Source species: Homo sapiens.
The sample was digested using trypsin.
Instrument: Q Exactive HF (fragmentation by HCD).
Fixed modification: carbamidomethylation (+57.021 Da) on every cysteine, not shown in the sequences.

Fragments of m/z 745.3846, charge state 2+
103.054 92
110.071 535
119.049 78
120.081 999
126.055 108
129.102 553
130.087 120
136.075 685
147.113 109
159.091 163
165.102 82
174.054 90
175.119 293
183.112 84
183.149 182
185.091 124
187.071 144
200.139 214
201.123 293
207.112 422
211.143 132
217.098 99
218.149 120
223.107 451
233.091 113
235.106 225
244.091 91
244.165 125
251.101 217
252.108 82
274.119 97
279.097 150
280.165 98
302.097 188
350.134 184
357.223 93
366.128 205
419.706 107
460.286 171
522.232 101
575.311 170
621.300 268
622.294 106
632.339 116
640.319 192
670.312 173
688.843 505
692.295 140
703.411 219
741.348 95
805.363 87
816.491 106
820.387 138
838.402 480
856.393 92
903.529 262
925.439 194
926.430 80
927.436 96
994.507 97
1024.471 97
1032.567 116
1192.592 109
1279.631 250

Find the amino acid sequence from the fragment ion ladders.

From precursor m/z 745.3846 and charge 2+, the neutral mass comes to 1488.755 Da.

We read the y series from the C-terminus, starting from water plus a proton (19.018):
y1 175.119: +156.101 = R
y? 460.286: +285.167 = a gap that may be V + W (this step gives no order)
y? 575.311: +115.025 = D
y? 703.411: +128.100 = K
y? 816.491: +113.080 = L/I
y? 903.529: +87.038 = S
y? 1032.567: +129.038 = E
y? 1192.592: +160.025 = C(+57.02)
y? 1279.631: +87.039 = S
Remainder from the last y ion to MH+: 210.13 = a gap that may be L/I + P (this step gives no order)

From these steps alone: [gap 210.13]SCESLKD[gap 285.167]R. Read L as L or I.

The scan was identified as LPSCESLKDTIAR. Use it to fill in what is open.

LP weighs 210.137, for the gap of 210.13.
TIA weighs 285.169, for the gap of 285.167.
Whole peptide: calculated 1488.761 Da, measured 1488.755.

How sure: 0.99
Labelled peaks:
y12++	688.843
y1	175.119
y8	903.529
y11	1279.631
y6	703.411
y11++	640.319
a2	183.149
y4	460.286
y5	575.311
b2	211.143
y9	1032.567
y10	1192.592
y7	816.491
b3-H2O	280.165